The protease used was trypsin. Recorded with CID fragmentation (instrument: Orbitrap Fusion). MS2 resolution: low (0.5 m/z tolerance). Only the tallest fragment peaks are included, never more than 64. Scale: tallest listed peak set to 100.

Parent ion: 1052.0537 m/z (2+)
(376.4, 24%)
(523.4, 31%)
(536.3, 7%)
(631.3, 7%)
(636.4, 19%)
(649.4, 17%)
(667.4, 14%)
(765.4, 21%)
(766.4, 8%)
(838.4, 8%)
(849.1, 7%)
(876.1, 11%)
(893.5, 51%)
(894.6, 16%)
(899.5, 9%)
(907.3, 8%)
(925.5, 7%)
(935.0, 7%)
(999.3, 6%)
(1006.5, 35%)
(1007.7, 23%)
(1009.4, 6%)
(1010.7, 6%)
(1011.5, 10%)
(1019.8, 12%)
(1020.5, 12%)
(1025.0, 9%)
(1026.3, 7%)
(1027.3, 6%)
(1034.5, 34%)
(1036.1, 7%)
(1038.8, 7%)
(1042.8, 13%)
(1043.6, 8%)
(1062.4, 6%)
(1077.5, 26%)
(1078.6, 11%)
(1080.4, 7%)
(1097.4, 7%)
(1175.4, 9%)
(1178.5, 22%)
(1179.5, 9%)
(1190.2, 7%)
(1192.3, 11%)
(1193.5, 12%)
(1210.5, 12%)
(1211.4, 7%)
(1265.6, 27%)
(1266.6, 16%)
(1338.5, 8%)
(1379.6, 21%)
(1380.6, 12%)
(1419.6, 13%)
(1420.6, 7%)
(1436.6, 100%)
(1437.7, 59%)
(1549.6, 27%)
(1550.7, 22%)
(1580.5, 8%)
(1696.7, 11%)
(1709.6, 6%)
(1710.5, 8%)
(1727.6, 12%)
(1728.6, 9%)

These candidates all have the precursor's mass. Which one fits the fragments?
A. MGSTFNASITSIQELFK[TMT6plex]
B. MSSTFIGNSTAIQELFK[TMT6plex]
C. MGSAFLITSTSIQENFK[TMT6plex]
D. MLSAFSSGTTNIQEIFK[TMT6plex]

B
Match counts for b and y ions: 12 for A, 24 for B, 8 for C and 12 for D.

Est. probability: 99%
Peak identities:
1436.6 y11
1437.7 y11 13C
893.5 y5
1006.5 y6
523.4 y2
1549.6 y12
1265.6 y9
1077.5 y7
376.4 y1
1178.5 y8
1550.7 y12 13C
1379.6 y10
765.4 y4
636.4 y3
649.4 b6-H2O
894.6 y5 13C
1266.6 y9 13C
667.4 b6
1042.8 parent-H2O²⁺
1419.6 y11-NH3
1380.6 y10 13C
1193.5 b12-NH3
1210.5 b12
1727.6 b16
1696.7 y13
1078.6 y7 13C
1179.5 y8 13C
899.5 y14²⁺
1728.6 b16 13C
907.3 b9-H2O
1338.5 b13
1580.5 b15
838.4 b8
1710.5 b16-NH3
766.4 y4 13C
1420.6 y11-NH3 13C
1080.4 b11-NH3
1211.4 b12 13C
1026.3 b10
849.1 y13²⁺
925.5 b9
1097.4 b11
536.3 b5-H2O
1009.4 b10-NH3
1709.6 b16-H2O